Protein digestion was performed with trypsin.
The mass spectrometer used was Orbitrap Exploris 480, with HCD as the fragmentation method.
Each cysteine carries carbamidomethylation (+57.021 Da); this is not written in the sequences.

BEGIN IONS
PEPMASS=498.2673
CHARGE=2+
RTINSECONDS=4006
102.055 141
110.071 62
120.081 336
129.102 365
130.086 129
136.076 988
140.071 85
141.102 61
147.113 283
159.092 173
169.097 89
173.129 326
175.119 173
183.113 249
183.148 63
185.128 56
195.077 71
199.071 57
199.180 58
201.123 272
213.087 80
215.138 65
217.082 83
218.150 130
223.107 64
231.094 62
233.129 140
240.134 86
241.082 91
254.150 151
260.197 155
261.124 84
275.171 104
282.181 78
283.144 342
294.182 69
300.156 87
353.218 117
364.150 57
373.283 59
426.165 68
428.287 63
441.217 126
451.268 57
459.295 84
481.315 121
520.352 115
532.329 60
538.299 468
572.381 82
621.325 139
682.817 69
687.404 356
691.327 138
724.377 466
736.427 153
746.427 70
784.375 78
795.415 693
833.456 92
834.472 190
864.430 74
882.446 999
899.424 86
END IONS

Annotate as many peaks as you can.
175.119 is y(1), 451.268 is y(3), 538.299 is y(4), 724.377 is y(5), 795.415 is y(6), 882.446 is y(7), 201.123 is b(2), 864.430 is y(7)-18, 183.113 is b(2)-18, 254.150 is b(3)-18, 173.129 is a(2), 136.076 is immonium Y, 159.092 is immonium W

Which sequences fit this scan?
1) ISAWSIYR: high

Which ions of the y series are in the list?
y1, y3, y4, y5, y6 and y7.

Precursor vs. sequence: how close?
Computed m/z 498.2691, giving -3.6 ppm error.

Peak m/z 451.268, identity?
mz=451.268; ion=y(3); description=the last 3 residues (IYR), charge 1+

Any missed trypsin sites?
No missed sites.